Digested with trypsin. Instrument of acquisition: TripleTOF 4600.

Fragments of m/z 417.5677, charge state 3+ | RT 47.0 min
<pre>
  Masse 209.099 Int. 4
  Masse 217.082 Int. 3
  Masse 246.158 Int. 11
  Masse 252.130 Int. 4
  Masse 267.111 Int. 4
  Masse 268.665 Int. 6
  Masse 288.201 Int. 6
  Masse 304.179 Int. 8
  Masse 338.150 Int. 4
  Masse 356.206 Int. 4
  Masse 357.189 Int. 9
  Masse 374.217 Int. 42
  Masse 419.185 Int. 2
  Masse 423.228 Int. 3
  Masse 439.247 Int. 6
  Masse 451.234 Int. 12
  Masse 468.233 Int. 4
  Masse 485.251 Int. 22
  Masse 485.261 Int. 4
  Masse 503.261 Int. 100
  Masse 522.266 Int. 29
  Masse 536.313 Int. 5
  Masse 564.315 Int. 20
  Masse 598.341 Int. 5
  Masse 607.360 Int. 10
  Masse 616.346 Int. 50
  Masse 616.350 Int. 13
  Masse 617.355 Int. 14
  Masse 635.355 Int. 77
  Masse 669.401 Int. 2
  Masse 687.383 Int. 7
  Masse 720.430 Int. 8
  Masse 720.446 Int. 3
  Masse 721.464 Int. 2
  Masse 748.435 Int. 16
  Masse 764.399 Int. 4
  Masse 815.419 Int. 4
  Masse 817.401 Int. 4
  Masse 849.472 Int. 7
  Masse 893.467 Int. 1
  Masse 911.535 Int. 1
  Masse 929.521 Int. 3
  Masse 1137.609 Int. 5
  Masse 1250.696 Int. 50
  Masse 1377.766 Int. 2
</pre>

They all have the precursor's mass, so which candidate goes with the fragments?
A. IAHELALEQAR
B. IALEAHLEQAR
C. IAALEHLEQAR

IAHELALEQAR, listed as A. How many b and y ions match? 11 for A, 9 for B and 9 for C.

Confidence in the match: 0.99
Fragment assignments:
246.158	y(2)
374.217	y(3)
503.261	y(4)
616.346	y(5)
687.383	y(6)
1137.609	y(10)
451.234	b(4)
564.315	b(5)
635.355	b(6)
748.435	b(7)
439.247	b(8)^2+
356.206	y(3)-H2O
357.189	y(3)-NH3
485.251	y(4)-H2O
304.179	b(3)-H2O
607.360	a(6)
720.446	a(7)
1250.696	precursor
267.111	internal HE
338.150	internal AHE
617.355	y(5) isotope